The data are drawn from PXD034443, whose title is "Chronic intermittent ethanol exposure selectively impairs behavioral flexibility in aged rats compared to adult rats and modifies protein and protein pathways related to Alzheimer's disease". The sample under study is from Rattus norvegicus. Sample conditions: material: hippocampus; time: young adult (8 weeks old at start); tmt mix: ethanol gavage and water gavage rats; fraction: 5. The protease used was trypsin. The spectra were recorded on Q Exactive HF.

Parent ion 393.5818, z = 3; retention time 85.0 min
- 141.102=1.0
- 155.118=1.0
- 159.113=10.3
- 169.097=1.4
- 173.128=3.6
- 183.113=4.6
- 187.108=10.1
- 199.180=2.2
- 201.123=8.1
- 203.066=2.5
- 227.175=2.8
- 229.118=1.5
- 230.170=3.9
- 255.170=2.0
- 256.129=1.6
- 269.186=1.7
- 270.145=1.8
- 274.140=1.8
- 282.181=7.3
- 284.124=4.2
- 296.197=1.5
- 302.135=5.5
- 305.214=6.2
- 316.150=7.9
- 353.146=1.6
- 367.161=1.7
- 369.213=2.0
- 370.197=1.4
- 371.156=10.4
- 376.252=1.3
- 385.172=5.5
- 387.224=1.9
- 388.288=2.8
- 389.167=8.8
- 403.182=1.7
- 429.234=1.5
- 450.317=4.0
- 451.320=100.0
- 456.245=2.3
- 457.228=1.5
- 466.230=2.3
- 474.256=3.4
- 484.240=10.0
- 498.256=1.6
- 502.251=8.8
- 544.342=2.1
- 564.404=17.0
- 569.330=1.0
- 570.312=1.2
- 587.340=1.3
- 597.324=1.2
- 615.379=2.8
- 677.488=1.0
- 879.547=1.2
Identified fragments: y1 +K[+304.2071] (451.320), y2 +L (564.404), y3 +I (677.488), b5 (502.251), b5-H2O (484.240), b6-H2O (597.324), a5 (474.256), internal SL-CO (173.128), internal SL-H2O (183.113), internal IL-CO (199.180), internal SL (201.123), internal IL (227.175), intact tag (305.214)
Candidate peptides:
- [+42.0106]-ASSLTILK[+304.2071], 0.85
- [+42.0106]-ASSTLILK[+304.2071], 0.05
These differ by one swap of neighbours.
PTMs: acetylation on the N-terminus and a TMTpro tag on K8 | Precursor error: -0.6 ppm | Intensity explained: 57% | Cleavages seen: 3 of 7 | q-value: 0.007 | Neutral mass: 1177.724 Da